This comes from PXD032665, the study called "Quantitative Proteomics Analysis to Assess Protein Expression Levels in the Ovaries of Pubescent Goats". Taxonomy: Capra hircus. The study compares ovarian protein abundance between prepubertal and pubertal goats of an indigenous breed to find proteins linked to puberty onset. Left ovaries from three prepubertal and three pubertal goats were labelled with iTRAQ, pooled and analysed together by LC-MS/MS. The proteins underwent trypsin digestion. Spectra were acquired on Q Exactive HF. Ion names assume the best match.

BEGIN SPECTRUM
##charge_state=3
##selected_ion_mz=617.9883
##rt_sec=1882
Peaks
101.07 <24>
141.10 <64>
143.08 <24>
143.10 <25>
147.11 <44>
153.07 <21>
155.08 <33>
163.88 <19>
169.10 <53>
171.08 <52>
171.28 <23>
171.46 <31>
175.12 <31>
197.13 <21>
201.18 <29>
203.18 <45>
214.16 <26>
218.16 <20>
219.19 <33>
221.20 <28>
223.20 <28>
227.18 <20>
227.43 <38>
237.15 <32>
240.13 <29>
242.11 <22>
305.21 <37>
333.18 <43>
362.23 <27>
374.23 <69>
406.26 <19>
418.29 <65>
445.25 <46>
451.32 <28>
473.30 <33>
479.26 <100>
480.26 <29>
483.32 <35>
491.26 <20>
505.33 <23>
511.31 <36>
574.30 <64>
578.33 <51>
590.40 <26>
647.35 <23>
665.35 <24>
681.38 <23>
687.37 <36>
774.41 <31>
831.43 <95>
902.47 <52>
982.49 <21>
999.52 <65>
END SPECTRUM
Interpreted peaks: {"479.26": "b1", "831.43": "y8", "999.52": "y10", "574.30": "y5", "902.47": "y9", "578.33": "b2", "445.25": "y4", "305.21": "intact tag", "687.37": "y6", "175.12": "y1", "774.41": "y7", "101.07": "imm. Q", "665.35": "b3", "647.35": "b3-H2O", "982.49": "y10-NH3", "491.26": "y10-H2O(2+)"}
Likeliest peptide: [iTRAQ8plex]-C[Propionamide]VSSTPAGSIEAQAR (prob. 0.90)
Measured neutral mass: 1850.943 Da